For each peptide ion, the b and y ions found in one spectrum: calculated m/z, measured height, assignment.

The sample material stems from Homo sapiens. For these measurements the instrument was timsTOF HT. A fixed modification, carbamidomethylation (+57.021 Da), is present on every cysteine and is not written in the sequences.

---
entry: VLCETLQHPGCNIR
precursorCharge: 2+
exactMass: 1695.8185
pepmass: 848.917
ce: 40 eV
masses: [562.277,603.281,716.351,716.365,844.423,853.410,1135.556]
heights: [22,44,100,24,40,47,39]
ann: ["y4","b5","y6","b6","b7","y7","b10"]

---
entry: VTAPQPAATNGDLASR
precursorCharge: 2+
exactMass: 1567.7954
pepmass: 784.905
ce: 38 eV
masses: [262.151,369.213,446.272,497.272,618.321,732.363,833.411,904.448,1072.538,1123.538]
heights: [100,92,93,87,96,72,38,49,50,49]
ann: ["y2","b4","y4","b5","y6","y7","y8","y9","y11","b12"]

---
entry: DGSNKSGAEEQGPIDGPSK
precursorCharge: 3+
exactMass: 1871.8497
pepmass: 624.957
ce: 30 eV
masses: [331.198,357.195,385.706,388.219,423.683,488.204,502.226,503.246,514.256,552.234,616.330,713.383,717.316,770.404,807.392,846.359,898.463,975.401,1027.505,1160.481]
heights: [52,77,53,18,67,72,35,39,100,36,60,26,42,59,71,34,53,41,30,42]
ann: ["y3","y7^2+","y8^2+","y4","b9^2+","b10^2+","b5","y5","y10^2+","b11^2+","y6","y7","b8","y8","y16^2+","b9","y9","b10","y10","b12"]

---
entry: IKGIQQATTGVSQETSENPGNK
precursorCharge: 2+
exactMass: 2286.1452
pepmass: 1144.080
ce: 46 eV
masses: [415.230,529.273,540.350,941.541,975.438,1346.618]
heights: [55,100,60,37,33,42]
ann: ["y4","y5","b5","b9","y9","y13"]

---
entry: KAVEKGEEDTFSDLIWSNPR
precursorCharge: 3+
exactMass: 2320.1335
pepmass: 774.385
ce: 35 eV
masses: [473.247,544.267,659.326,661.317,718.831,742.409,775.373,831.915,968.470,1097.027,1436.654]
heights: [24,78,94,31,47,21,50,100,70,35,38]
ann: ["y4","b10^2+","y5","b12^2+","b13^2+","b7","b14^2+","b15^2+","b17^2+","y19^2+","b13"]

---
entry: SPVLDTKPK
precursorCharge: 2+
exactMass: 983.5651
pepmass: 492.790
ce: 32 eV
masses: [244.166,284.160,397.245,473.308,512.271,588.335,613.319,701.419,741.414,800.488]
heights: [83,89,37,69,36,42,65,95,36,100]
ann: ["y2","b3","b4","y4","b5","y5","b6","y6","b7","y7"]

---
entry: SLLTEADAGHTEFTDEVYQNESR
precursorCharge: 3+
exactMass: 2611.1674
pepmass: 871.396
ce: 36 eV
masses: [314.207,415.255,505.237,544.298,615.335,633.295,737.346,796.358,809.355,859.381,908.915,999.427,1024.469,1034.946,1054.476,1099.467,1149.991,1240.544]
heights: [33,28,100,20,24,58,62,44,28,37,37,24,22,26,14,61,42,23]
ann: ["b3","b4","y4","b5","b6","y5","b14^2+","y6","y13^2+","b16^2+","b17^2+","y17^2+","y8","y18^2+","b19^2+","y19^2+","y20^2+","y10"]

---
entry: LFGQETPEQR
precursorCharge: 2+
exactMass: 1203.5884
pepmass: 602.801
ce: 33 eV
masses: [261.160,318.181,529.273,575.282,630.321,676.330,759.363,887.422,944.443,1091.512]
heights: [85,41,100,28,59,52,32,68,32,50]
ann: ["b2","b3","y4","b5","y5","b6","y6","y7","y8","y9"]

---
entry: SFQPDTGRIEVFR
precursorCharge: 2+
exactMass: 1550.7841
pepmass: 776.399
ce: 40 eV
masses: [322.187,363.166,421.256,550.298,663.382,889.416,977.553,1131.543,1377.680]
heights: [78,100,75,74,50,44,50,63,33]
ann: ["y2","b3","y3","y4","y5","b8","y8","b10","b12"]

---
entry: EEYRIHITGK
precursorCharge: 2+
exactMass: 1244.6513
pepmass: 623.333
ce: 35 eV
masses: [305.182,418.266,828.400,941.484,1042.532,1099.553,1116.616]
heights: [73,65,94,100,65,70,98]
ann: ["y3","y4","b6","b7","b8","b9","y9"]

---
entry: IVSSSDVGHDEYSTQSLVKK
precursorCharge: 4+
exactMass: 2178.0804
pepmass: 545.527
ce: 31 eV
masses: [275.208,574.392,702.451,717.865,890.531,896.939,940.455,983.971]
heights: [67,81,32,89,36,100,42,62]
ann: ["y2","y5","y6","y12^2+","y8","y16^2+","y17^2+","y18^2+"]

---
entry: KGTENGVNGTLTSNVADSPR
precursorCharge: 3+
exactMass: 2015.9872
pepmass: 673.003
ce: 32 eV
masses: [272.172,343.677,359.204,379.693,400.698,416.214,429.209,473.733,474.231,479.733,530.257,536.275,545.268,586.799,587.278,630.315,644.336,686.347,687.336,736.871,758.379,800.390,801.398,845.411,857.411,946.459,958.459,1059.543,1071.543,1172.591]
heights: [22,54,46,100,13,34,44,37,24,60,30,30,73,27,22,20,36,20,19,29,27,15,16,44,23,27,38,20,18,15]
ann: ["y2","b7^2+","y3","y7^2+","b8^2+","b4","b9^2+","y9^2+","y4","b10^2+","b5","b11^2+","y5","b12^2+","b6","b13^2+","y6","b7","b14^2+","b15^2+","y7","b8","y16^2+","y8","b9","y9","b10","y10","b11","b12"]

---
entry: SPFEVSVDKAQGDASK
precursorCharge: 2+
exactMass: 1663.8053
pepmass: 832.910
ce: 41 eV
masses: [234.145,305.182,332.160,461.203,477.230,560.271,605.289,647.304,676.326,746.372,804.421,861.399,919.448,989.494,1018.516,1060.531,1105.548,1188.589,1204.617,1245.611,1333.659,1431.675,1518.707]
heights: [46,59,93,71,65,55,74,59,62,94,40,36,52,51,100,42,34,38,31,79,40,33,64]
ann: ["y2","y3","b3","b4","y5","b5","y6","b6","y7","b7","y8","b8","y9","b9","y10","b10","y11","b11","y12","b12","y13","b14","b15"]